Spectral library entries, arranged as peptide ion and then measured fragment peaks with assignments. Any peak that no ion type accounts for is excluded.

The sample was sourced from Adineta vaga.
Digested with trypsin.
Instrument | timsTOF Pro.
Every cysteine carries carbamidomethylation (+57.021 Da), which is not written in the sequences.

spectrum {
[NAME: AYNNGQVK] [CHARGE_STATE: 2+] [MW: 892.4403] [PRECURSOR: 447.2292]
246.181 <4%> <y2+>
286.113 <5%> <int. NNG>
331.144 <4%> <b3-H2O+>
357.213 <2%> <y3-NH3+>
411.708 <2%> <y7++>
414.175 <8%> <int. NNGQ>
431.261 <18%> <y4+>
528.280 <6%> <y5-NH3+>
545.302 <20%> <y5+>
642.322 <33%> <y6-NH3+>
659.347 <100%> <y6+>
822.409 <10%> <y7+>
}
Certainty: 99%

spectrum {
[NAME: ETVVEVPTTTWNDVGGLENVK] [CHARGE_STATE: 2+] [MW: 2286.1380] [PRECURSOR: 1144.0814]
401.241 <7%> <a4+>
411.225 <9%> <b4-H2O+>
429.236 <13%> <b4+>
540.267 <35%> <b5-H2O+>
558.279 <71%> <b5+>
629.354 <18%> <a6+>
639.334 <48%> <b6-H2O+>
657.347 <100%> <b6+>
659.372 <7%> <y6+>
716.395 <23%> <y7+>
815.462 <8%> <y8+>
930.493 <7%> <y9+>
1044.526 <10%> <y10+>
1230.615 <9%> <y11+>
1630.806 <50%> <y15+>
1858.934 <11%> <y17+>
1957.988 <13%> <y18+>
}
Certainty: 99%

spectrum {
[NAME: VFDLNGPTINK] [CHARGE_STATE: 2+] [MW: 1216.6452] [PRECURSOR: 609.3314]
219.149 <8%> <a2+>
247.146 <7%> <b2+>
261.155 <10%> <y2+>
263.101 <11%> <int. FD>
362.172 <39%> <b3+>
426.236 <4%> <int. PTIN>
490.230 <3%> <int. FDLN>
572.341 <30%> <y5+>
629.300 <4%> <b6-NH3+>
629.363 <63%> <y6+>
726.382 <11%> <y7-NH3+>
743.406 <70%> <y7+>
839.465 <9%> <y8-NH3+>
856.491 <36%> <y8+>
954.488 <16%> <y9-NH3+>
971.517 <100%> <y9+>
1101.562 <11%> <y10-NH3+>
1118.586 <35%> <y10+>
}
Certainty: 99%

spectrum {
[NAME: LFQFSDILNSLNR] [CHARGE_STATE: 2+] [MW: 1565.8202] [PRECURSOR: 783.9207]
233.166 <7%> <a2+>
261.161 <4%> <b2+>
276.134 <8%> <int. FQ>
289.160 <6%> <y2+>
389.219 <44%> <b3+>
402.248 <4%> <y3+>
463.220 <4%> <int. FSDI>
478.196 <5%> <int. QFSD>
489.278 <18%> <y4+>
508.293 <3%> <a4+>
536.289 <16%> <b4+>
581.293 <4%> <y10-NH3++>
595.327 <3%> <a5+>
603.322 <54%> <y5+>
623.320 <6%> <b5+>
644.835 <33%> <y11-H2O++>
653.842 <18%> <y11++>
716.405 <83%> <y6+>
718.862 <6%> <y12-NH3++>
738.349 <18%> <b6+>
823.433 <5%> <a7+>
829.488 <37%> <y7+>
851.425 <14%> <b7+>
926.498 <4%> <y8-H2O+>
944.515 <40%> <y8+>
964.519 <3%> <b8+>
1013.530 <5%> <y9-H2O+>
1031.549 <100%> <y9+>
1178.617 <80%> <y10+>
1289.647 <10%> <y11-NH3+>
1306.674 <27%> <y11+>
1453.741 <13%> <y12+>
}
Certainty: 99%

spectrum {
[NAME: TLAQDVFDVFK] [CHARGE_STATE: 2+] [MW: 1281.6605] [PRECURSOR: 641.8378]
215.140 <13%> <b2+>
286.177 <14%> <b3+>
393.247 <21%> <y3+>
508.284 <8%> <y4+>
511.249 <6%> <b5-H2O+>
529.264 <5%> <b5+>
655.348 <55%> <y5+>
754.414 <45%> <y6+>
852.420 <12%> <y7-NH3+>
869.441 <72%> <y7+>
980.474 <17%> <y8-NH3+>
997.501 <39%> <y8+>
1068.537 <100%> <y9+>
}
Certainty: 99%